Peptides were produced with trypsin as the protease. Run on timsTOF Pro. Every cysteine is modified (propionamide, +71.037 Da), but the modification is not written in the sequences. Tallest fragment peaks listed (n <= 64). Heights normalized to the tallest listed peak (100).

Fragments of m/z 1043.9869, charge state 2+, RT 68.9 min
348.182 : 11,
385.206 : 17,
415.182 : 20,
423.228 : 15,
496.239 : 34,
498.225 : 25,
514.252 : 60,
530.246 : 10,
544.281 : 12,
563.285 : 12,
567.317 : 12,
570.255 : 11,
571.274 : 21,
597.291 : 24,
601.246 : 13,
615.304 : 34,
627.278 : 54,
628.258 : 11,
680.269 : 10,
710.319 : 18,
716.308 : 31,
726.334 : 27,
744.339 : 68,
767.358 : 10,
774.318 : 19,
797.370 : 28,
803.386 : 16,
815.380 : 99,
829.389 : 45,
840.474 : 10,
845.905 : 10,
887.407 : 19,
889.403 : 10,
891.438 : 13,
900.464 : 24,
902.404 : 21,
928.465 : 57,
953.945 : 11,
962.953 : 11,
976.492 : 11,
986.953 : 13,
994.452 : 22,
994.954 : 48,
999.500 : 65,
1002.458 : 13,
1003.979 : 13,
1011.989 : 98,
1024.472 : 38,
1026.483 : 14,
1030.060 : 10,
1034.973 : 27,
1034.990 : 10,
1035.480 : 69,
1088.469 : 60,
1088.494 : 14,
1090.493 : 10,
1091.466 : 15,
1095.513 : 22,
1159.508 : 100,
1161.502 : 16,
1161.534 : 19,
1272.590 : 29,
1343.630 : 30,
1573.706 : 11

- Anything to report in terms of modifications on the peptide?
  Yes, as follows: oxidation on M14 and oxidation on M16.

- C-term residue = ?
  Lysine, K.

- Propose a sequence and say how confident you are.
  #1 VPSTETEALASNLM[Oxidation]GM[Oxidation]FEK (very high, 99%)

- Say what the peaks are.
  b4: 385.206
PSTE internal: 415.182
y3: 423.228
b5-H2O: 496.239
b5: 514.252
y5-CH4SO: 563.285
y4: 570.255
b6-H2O: 597.291
b6: 615.304
y5: 627.278
y6-CH4SO: 710.319
b7-H2O: 726.334
b7: 744.339
y6: 774.318
b8-H2O: 797.370
b8: 815.380
y7: 887.407
a9: 900.464
y16++: 902.404
b9: 928.465
y18++: 994.452
y18++ 13C: 994.954
b10: 999.500
parent-CH4SO++: 1011.989
y9-CH4SO: 1024.472
parent-H2O++: 1034.990
parent-NH3++: 1035.480
y9: 1088.469
y10-CH4SO: 1095.513
y10: 1159.508
y11: 1272.590
y12: 1343.630
y14: 1573.706

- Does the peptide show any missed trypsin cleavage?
  No.

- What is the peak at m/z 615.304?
  The ion b6 gives the peak at m/z 615.304; it corresponds to the first 6 residues (VPSTET), charge 1+.

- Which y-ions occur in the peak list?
  y3, y4, y5, y6, y7, y9, y10, y11, y12, y14, y16 and y18.